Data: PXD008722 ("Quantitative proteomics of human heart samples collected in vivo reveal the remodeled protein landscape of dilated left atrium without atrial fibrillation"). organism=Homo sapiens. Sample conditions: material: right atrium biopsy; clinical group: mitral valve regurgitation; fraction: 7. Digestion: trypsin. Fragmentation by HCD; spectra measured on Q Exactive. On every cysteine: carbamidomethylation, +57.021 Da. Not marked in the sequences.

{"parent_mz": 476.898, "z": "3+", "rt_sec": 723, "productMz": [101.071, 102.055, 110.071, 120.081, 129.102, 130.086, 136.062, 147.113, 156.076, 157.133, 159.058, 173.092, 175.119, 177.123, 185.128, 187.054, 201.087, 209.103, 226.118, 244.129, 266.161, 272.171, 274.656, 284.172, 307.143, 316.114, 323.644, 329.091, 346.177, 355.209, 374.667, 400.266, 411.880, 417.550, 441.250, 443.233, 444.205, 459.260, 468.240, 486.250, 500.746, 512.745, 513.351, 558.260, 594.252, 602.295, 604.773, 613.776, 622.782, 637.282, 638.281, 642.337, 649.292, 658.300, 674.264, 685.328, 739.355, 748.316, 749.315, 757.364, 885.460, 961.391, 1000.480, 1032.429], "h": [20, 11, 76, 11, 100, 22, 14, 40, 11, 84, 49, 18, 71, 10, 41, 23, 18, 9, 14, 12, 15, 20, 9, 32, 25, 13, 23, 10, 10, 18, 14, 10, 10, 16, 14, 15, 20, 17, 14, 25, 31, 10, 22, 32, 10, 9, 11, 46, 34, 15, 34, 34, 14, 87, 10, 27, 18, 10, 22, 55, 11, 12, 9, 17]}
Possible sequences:
1) LAEDDKDGVMAHK [99%]
PTMs: none; Elemental formula: C59H97N17O22S; Explained intensity: 60%; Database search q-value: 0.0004; Precursor neutral mass: 1427.672 Da
Peak annotations:
147.113,y1+
284.172,y2+
355.209,y3+
486.250,y4+
642.337,y6+
757.364,y7+
885.460,y8+
443.233,y8++
1000.480,y9+
500.746,y9++
558.260,y10++
622.782,y11++
658.300,y12++
185.128,b2+
129.102,y1-H2O+
130.086,y1-NH3+
266.161,y2-H2O+
468.240,y4-H2O+
739.355,y7-H2O+
613.776,y11-H2O++
649.292,y12-H2O++
157.133,a2+
173.092,int AE-CO
201.087,int AE
209.103,int AH
244.129,int DK
316.114,int AED
102.055,imm. E
110.071,imm. H